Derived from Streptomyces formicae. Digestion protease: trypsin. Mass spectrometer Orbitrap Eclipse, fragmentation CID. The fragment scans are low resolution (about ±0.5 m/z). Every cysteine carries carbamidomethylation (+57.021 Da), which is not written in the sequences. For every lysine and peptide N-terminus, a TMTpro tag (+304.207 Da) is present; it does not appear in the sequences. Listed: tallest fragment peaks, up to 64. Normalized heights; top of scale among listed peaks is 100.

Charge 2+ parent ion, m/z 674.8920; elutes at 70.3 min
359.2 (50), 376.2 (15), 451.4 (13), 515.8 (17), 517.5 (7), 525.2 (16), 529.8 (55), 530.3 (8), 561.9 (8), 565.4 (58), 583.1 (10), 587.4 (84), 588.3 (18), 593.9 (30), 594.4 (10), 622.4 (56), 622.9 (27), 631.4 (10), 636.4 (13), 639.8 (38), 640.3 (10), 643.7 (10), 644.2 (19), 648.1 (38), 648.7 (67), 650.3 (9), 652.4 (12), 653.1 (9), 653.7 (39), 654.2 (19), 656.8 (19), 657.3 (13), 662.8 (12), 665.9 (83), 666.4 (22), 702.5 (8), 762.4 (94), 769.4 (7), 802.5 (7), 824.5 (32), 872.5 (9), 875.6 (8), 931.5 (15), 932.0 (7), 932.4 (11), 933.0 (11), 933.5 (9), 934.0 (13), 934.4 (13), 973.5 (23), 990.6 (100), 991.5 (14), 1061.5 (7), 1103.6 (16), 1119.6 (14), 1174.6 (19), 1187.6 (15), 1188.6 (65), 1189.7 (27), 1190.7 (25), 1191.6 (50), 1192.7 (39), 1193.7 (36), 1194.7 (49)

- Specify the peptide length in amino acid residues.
  Length: 10 residues.

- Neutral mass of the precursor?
  1347.769 Da = 2 × (m/z − 1.00728).

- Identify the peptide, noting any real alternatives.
  ATGLDIDIAR
Est. probability: 0.99

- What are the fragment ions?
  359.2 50 y3
376.2 15 b1
451.4 13 none
515.8 17 none
517.5 7 none
525.2 16 none
529.8 55 none
530.3 8 none
561.9 8 none
565.4 58 none
583.1 10 none
587.4 84 y5
588.3 18 y5 13C
593.9 30 none
594.4 10 none
622.4 56 none
622.9 27 none
631.4 10 none
636.4 13 none
639.8 38 none
640.3 10 none
643.7 10 none
644.2 19 none
648.1 38 none
648.7 67 none
650.3 9 none
652.4 12 none
653.1 9 none
653.7 39 none
654.2 19 none
656.8 19 none
657.3 13 none
662.8 12 none
665.9 83 precursor-H2O++
666.4 22 none
702.5 8 y6
762.4 94 b5
769.4 7 none
802.5 7 none
824.5 32 none
872.5 9 y8
875.6 8 b6
931.5 15 none
932.0 7 none
932.4 11 none
933.0 11 none
933.5 9 none
934.0 13 none
934.4 13 none
973.5 23 y9
990.6 100 b7
991.5 14 b7 13C
1061.5 7 none
1103.6 16 b8
1119.6 14 none
1174.6 19 b9
1187.6 15 none
1188.6 65 none
1189.7 27 none
1190.7 25 none
1191.6 50 none
1192.7 39 none
1193.7 36 none
1194.7 49 none

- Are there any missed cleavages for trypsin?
  Zero.